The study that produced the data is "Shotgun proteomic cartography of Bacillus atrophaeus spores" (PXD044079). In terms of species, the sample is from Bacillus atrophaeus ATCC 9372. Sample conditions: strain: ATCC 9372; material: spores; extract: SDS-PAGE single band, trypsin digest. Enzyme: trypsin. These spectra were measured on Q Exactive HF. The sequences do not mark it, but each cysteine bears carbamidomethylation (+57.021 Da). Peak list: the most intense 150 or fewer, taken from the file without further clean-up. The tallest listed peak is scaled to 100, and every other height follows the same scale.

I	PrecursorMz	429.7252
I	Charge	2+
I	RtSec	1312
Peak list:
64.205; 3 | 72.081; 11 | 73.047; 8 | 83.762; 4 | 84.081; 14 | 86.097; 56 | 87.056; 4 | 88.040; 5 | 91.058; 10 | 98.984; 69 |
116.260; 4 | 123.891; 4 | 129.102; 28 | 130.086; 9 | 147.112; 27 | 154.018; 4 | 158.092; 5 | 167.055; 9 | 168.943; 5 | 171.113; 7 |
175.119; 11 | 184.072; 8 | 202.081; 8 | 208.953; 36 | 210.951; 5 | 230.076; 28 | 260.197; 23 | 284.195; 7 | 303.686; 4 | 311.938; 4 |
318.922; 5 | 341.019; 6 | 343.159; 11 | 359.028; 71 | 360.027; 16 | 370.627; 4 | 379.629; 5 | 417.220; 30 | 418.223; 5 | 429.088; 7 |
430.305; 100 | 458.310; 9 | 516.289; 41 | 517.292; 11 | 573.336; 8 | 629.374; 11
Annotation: 175.119 [y1]; 417.220 [y4]; 516.289 [y5]; 629.374 [y6]; 230.076 [b2]; 343.159 [b3]; 158.092 [y1-NH3]; 87.056 [a1]; 202.081 [a2]; 284.195 [int. IVA]; 72.081 [immonium V]; 86.097 [immonium L/I]; 88.040 [immonium D]; 418.223 [y4 M+1]; 517.292 [y5 M+1]
Match: NDIVANGR
ID confidence: near certain
Mods: none; Molecular formula: C34H59N13O13; Monoisotopic mass: 857.4355 Da; Cleavages seen: 4 of 7; From protein: lipoate--protein ligase (BATR1942_02735, A0ABM5LUJ0); Precursor neutral mass: 857.436 Da; Order taken from the database: N1-D2, A5-G7